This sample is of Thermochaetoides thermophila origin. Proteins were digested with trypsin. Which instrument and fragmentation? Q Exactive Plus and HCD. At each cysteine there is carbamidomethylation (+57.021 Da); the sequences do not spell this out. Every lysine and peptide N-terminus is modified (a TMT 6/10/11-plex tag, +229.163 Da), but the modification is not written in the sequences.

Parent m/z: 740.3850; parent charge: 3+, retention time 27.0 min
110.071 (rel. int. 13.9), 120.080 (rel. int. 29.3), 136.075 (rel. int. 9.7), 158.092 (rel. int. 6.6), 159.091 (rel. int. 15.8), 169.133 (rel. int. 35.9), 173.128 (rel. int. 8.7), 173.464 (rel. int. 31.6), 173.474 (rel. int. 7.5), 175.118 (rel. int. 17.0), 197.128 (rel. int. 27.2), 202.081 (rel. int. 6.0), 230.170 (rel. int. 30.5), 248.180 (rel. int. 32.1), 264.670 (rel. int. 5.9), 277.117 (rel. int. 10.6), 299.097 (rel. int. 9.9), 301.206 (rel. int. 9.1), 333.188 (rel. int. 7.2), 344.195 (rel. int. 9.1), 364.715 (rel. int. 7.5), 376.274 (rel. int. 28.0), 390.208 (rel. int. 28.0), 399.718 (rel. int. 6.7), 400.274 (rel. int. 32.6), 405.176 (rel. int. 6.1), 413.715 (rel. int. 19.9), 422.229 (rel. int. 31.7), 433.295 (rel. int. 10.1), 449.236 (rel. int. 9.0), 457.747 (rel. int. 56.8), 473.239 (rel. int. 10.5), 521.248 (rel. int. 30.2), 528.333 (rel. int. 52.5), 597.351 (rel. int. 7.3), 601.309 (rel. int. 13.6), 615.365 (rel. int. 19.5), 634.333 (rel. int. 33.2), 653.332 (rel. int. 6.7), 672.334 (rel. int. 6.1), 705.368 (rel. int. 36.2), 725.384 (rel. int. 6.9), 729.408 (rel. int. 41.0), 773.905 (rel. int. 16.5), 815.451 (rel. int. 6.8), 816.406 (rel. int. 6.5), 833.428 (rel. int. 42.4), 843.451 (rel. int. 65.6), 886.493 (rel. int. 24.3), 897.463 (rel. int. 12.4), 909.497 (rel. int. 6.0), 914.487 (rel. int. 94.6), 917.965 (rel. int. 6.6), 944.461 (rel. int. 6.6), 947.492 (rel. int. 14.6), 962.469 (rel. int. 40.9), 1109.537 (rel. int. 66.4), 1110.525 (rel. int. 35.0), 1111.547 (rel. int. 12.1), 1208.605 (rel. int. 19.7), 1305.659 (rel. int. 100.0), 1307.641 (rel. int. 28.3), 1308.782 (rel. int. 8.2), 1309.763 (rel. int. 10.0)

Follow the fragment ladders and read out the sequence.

The precursor has m/z 740.3850 and charge 3+, which gives a neutral mass of 2218.133 Da.

y ladder as read from the C-terminus, with water plus a proton (19.018) as the base:
y1 175.118: +156.100 = R
y3 333.188: +158.070 = a gap that may be A + S, or G + T (this step gives no order)
y4 390.208: +57.020 = G
y5 521.248: +131.040 = M
y6 634.333: +113.085 = L/I
y7 705.368: +71.035 = A
y8 833.428: +128.060 = Q
y9 962.469: +129.041 = E
y10 1109.537: +147.068 = F
y11 1208.605: +99.068 = V
y12 1305.659: +97.054 = P
From: last y ion; to: whole peptide (MH+); difference: 913.48 = an open gap

b series read N-terminus first; origin at a proton (1.007):
b1 301.206: +300.199 = A with the terminal +229.16
b2 400.274: +99.068 = V
b3 528.333: +128.059 = Q
b4 615.365: +87.032 = S
b5 729.408: +114.043 = N
b6 843.451: +114.043 = N
b7 914.487: +71.036 = A

Putting the steps together: AVQSNNAPVFEQALMG[gap 158.070]R. This is not a full sequence. Any L could be I.

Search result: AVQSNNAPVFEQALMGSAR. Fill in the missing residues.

SA weighs 158.069, for the gap of 158.070.
Its calculated mass is 2218.137 Da, and the precursor gives 2218.133.

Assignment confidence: secure, 99%
What each peak is: y12+ at 1305.659, b7+ at 914.487, y10+ at 1109.537, b6+ at 843.451, b3+ at 528.333, y8+ at 833.428, b5+ at 729.408, y9+ at 962.469, y7+ at 705.368, int. PV-CO at 169.133, y6+ at 634.333, b2+ at 400.274, whole tag at 230.170, y5+ at 521.248, imm(F) at 120.080, y4+ at 390.208, int. PV at 197.128, a7+ at 886.493, y11+ at 1208.605, b4+ at 615.365, y1+ at 175.118, b7-NH3+ at 897.463, int. FE at 277.117, int. PVFE at 473.239, b1+ at 301.206, int. PVF at 344.195, b4-H2O+ at 597.351, y3+ at 333.188, a6+ at 815.451, y12++ at 653.332, y1-NH3+ at 158.092, y9-H2O+ at 944.461, y8-NH3+ at 816.406, int. PVFEQA at 672.334, int. FEQ at 405.176, int. SN at 202.081